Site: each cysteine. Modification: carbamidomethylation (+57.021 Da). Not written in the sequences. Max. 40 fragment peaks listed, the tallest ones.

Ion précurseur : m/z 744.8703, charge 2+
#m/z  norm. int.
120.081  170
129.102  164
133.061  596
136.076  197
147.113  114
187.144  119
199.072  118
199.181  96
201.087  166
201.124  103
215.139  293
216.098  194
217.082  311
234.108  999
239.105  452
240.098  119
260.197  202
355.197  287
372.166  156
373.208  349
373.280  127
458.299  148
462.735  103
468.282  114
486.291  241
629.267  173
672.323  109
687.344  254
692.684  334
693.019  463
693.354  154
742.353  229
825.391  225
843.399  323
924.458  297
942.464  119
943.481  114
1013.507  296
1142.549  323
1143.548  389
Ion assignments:
133.061: y1
234.108: y2
372.166: b3
629.267: b5
742.353: b6
843.399: b7
942.464: b8
1013.507: b9
1142.549: b10
216.098: y2-H2O
217.082: y2-NH3
825.391: b7-H2O
924.458: b8-H2O
462.735: b8-H2O²⁺
187.144: int(LT-CO)
201.087: int(AE)
201.124: int(TV)
215.139: int(LT)
136.076: Imm-Y
1143.548: b10+i
Suggested sequence: AYHEQLTVAEITN
Reliability: 99%
Modifications: none | Formula: C65H101N17O23 | Monoisotopic mass: 1487.7256 Da | Mass error: +0.3 ppm | Bonds covered: 9 of 12 | Source protein: Tubulin alpha-1C chain (TUBA1C, Q9BQE3) | Location: 281-293 | Taxon: Homo sapiens | Residues whose order the peaks leave open: A1-H3, E4-Q5

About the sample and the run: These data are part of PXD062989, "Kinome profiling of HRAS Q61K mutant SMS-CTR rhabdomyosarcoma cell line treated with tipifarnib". organism=Homo sapiens. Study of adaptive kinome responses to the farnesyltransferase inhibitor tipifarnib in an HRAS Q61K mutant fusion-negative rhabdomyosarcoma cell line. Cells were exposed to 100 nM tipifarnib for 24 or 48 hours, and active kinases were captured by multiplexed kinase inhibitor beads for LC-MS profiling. The sample: strain: SMS-CTR; material: rhabdomyosarcoma cell line; genotype: HRAS Q61K mutant; extract: multiplexed kinase inhibitor bead enrichment. The protein sample was treated with trypsin for digestion. Mass spectrometer Q Exactive HF, fragmentation HCD.